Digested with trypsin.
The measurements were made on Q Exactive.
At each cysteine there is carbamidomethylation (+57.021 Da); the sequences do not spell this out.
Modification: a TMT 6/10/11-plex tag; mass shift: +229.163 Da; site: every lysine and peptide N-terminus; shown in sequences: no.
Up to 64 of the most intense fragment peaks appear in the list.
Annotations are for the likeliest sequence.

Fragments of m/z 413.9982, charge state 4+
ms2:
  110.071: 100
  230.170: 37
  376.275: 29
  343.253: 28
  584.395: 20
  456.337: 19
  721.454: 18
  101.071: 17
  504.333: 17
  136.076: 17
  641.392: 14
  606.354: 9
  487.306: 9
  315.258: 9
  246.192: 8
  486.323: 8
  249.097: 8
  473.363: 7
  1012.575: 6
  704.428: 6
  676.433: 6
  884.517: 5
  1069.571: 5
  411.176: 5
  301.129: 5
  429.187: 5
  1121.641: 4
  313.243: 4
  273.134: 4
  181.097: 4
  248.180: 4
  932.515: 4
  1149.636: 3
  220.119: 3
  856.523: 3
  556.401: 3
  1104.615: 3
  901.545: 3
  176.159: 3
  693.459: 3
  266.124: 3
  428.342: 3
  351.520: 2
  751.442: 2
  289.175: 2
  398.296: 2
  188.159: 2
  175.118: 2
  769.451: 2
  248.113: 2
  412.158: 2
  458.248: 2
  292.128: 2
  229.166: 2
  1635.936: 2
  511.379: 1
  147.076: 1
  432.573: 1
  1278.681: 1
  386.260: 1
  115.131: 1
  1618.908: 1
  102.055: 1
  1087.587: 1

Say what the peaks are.
  376.275 y1
  504.333 y2
  641.392 y3
  769.451 y4
  932.515 y5
  1069.571 y6
  343.253 b1
  456.337 b2
  584.395 b3
  721.454 b4
  884.517 b5
  1012.575 b6
  1149.636 b7
  486.323 y2-H2O
  487.306 y2-NH3
  751.442 y4-H2O
  458.248 y5-NH3^2
  704.428 b4-NH3
  315.258 a1
  428.342 a2
  556.401 a3
  693.459 a4
  856.523 a5
  1121.641 a7
  266.124 QH internal
  273.134 HY-CO internal
  292.128 YQ internal
  301.129 HY internal
  429.187 QHY internal
  101.071 Q immonium
  110.071 H immonium
  136.076 Y immonium
  230.170 whole tag

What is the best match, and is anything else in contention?
LLQHYQHQK
How sure: very high

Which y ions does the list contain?
y1, y2, y3, y4, y5 and y6.

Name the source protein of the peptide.
Coiled-coil domain-containing protein 81 (NEMVEDRAFT_v1g168814, A7SC01), residues 395 to 403.